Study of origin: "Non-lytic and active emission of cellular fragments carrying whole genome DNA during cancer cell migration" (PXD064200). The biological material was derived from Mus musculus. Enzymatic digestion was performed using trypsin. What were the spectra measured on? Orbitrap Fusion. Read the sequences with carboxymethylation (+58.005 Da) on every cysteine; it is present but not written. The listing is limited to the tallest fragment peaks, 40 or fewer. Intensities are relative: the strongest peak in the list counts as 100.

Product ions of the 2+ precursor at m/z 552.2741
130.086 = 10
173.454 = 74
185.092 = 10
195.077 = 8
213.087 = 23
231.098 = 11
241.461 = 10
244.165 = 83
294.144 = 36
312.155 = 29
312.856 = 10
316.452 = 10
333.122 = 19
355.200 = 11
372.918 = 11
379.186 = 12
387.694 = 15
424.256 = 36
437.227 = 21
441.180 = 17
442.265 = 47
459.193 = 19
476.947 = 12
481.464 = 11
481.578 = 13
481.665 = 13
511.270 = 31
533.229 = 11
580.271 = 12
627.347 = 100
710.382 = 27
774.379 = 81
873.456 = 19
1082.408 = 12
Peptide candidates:
1) ETVM[+15.9949]GQPTPK (0.99)
Mods: oxidation on M4 | Molecular formula: C46H78N12O17S | Calculated monoisotopic mass: 1102.5329 Da | Bond coverage: 5 of 9 | Residues whose order the peaks leave open: E1-T2, G5-Q6, P7-T8, P9-K10
Labelled peaks: 244.165 y(2), 442.265 y(4), 627.347 y(6), 774.379 y(7), 387.694 y(7)^2, 873.456 y(8), 437.227 y(8)^2, 231.098 b(2), 130.086 y(1)-17, 424.256 y(4)-18, 710.382 y(7)-64, 379.186 y(7)-17^2, 213.087 b(2)-18, 312.155 b(3)-18, 459.193 b(4)-18, 333.122 int M[+15.9949]GQ